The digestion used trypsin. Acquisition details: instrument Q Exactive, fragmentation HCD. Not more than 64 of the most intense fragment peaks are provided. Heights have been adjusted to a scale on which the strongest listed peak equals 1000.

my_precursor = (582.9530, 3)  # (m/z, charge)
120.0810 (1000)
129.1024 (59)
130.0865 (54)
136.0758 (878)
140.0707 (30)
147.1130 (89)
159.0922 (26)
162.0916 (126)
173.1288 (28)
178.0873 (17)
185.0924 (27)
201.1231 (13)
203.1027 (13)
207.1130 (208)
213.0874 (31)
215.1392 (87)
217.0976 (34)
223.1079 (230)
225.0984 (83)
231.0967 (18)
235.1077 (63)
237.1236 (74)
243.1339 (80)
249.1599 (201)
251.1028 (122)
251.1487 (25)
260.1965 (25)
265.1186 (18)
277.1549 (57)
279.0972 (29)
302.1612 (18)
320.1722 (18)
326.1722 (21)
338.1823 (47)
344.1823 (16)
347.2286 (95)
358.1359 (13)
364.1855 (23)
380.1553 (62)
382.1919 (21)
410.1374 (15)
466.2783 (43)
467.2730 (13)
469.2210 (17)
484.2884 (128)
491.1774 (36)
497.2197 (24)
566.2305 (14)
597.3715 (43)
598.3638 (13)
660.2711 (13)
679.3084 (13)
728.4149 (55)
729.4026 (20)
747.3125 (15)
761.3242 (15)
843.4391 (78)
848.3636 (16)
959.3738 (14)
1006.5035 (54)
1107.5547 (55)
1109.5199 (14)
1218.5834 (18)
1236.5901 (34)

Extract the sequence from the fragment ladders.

Charge 3+ and m/z 582.9530 put the neutral mass of the precursor at 1745.837 Da.

y ions, from the C-terminus, starting at water plus a proton (19.018):
y1 147.1130: +128.0952 = K
y2 260.1965: +113.0835 = L/I
y3 347.2286: +87.0321 = S
y4 484.2884: +137.0598 = H
y5 597.3715: +113.0831 = L/I
y6 728.4149: +131.0434 = M
y7 843.4391: +115.0242 = D
y8 1006.5035: +163.0644 = Y
y9 1107.5547: +101.0512 = T
y10 1236.5901: +129.0354 = E
From the final y ion to the full peptide (MH+): 510.25 = a gap, not read here

Partial sequence: [510.25]ETYDMLHSLK. Each L may be isoleucine.

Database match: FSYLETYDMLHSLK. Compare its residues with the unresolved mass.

Gap 510.25 -> FSYL (510.248)
The whole peptide comes to 1745.833 Da, against 1745.837 measured.

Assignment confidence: very strong, 99%
Ion assignments:
120.0810,imm(F)
129.1024,y1-H2O
130.0865,y1-NH3
136.0758,imm(Y)
147.1130,y1
173.1288,internal SL-CO
201.1231,internal SL
203.1027,internal ET-CO
207.1130,a2
213.0874,internal ET-H2O
215.1392,internal LE-CO
217.0976,b2-H2O
223.1079,internal SY-CO
225.0984,internal HS
231.0967,internal ET
235.1077,b2
237.1236,internal TY-CO
243.1339,internal LE
249.1599,internal YL-CO
251.1028,internal SY
251.1487,internal LH
260.1965,y2
265.1186,internal TY
277.1549,internal YL
279.0972,internal YD
320.1722,internal LHS-H2O
326.1722,internal LET-H2O
338.1823,internal LHS
344.1823,internal LET
347.2286,y3
364.1855,internal SYL
382.1919,internal MLH
410.1374,internal YDM
466.2783,y4-H2O
469.2210,internal MLHS
484.2884,y4
497.2197,internal DMLH
597.3715,y5
728.4149,y6
843.4391,y7
1006.5035,y8
1107.5547,y9
1218.5834,y10-H2O
1236.5901,y10